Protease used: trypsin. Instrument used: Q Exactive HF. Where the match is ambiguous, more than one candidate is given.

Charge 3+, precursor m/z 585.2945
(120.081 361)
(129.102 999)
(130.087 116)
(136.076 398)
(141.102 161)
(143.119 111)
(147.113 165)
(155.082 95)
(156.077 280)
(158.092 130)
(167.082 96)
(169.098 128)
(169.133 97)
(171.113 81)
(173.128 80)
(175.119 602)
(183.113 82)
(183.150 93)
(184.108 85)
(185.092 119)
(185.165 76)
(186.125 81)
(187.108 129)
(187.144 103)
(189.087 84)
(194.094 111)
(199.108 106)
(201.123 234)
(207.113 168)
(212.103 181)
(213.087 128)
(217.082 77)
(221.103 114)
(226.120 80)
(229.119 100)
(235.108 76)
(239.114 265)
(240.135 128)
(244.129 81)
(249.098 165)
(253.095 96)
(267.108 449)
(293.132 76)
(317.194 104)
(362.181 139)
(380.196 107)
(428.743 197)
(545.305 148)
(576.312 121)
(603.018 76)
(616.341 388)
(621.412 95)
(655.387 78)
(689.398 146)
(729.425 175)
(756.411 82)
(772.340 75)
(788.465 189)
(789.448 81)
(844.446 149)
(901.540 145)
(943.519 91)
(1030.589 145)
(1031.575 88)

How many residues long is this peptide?
It has 16 residues.

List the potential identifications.
HEATEKDVDIAVEAAR (prob. 99%)

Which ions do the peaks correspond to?
175.119 = y1 | 317.194 = y3 | 545.305 = y5 | 616.341 = y6 | 729.425 = y7 | 844.446 = y8 | 943.519 = y9 | 267.108 = b2 | 158.092 = y1-NH3 | 249.098 = b2-H2O | 239.114 = a2

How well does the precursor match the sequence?
The calculated m/z is 585.2954, so the error is -1.5 ppm.

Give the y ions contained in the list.
y1, y3, y5, y6, y7, y8 and y9.

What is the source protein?
Aldehyde dehydrogenase (Aud_009649, A0A8E0QXA3, Aspergillus udagawae), residues 50 to 65; number of other genes with the same peptide: 6.